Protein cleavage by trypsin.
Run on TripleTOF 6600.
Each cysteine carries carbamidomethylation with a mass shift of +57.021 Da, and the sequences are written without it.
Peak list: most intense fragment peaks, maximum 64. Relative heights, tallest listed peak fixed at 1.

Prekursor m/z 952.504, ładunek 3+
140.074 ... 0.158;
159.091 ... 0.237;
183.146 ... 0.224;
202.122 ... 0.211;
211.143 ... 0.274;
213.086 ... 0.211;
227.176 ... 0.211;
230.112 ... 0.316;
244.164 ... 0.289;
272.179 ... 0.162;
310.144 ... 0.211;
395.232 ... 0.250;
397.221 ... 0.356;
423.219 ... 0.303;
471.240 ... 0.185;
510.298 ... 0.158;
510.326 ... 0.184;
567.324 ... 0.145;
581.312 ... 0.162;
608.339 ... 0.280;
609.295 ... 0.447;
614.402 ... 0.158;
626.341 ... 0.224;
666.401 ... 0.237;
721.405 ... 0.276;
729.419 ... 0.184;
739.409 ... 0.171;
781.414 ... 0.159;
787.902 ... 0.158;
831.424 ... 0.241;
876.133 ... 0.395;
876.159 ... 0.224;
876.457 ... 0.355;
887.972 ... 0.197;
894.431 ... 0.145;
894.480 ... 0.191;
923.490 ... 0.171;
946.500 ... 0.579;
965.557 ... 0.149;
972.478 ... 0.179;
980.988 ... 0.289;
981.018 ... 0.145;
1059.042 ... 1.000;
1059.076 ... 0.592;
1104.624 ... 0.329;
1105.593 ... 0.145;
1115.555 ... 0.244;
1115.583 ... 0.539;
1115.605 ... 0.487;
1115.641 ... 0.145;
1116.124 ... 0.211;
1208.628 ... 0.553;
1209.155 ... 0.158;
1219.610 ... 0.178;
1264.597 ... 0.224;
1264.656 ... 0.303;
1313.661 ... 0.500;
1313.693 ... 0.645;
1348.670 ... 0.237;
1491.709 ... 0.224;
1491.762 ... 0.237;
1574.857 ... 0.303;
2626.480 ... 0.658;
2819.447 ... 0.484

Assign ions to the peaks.
244.164 [y2] | 614.402 [y5] | 729.419 [y6] | 972.478 [y8] | 1264.597 [y10] | 1491.762 [y12] | 831.424 [y14++] | 887.972 [y15++] | 923.490 [y16++] | 980.988 [y17++] | 1059.042 [y19++] | 1115.583 [y20++] | 1208.628 [y21++] | 1313.693 [y23++] | 876.133 [y23+++] | 230.112 [b2] | 626.341 [b5] | 739.409 [b6] | 213.086 [b2-NH3] | 310.144 [b3-NH3] | 423.219 [b4-NH3] | 609.295 [b5-NH3] | 721.405 [b6-H2O] | 1574.857 [b15-NH3] | 202.122 [a2] | 946.500 [parent-H2O+++] | 183.146 [int PL-CO] | 211.143 [int PL] | 397.221 [int PLW] | 510.298 [int PLWL] | 567.324 [int PLWLG] | 666.401 [int PLWLGV] | 159.091 [imm W] | 876.457 [y23+++ M+1]

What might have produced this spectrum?
QTPLWLGVDALGLNIYEQDDRLTPK
Confidence: 99%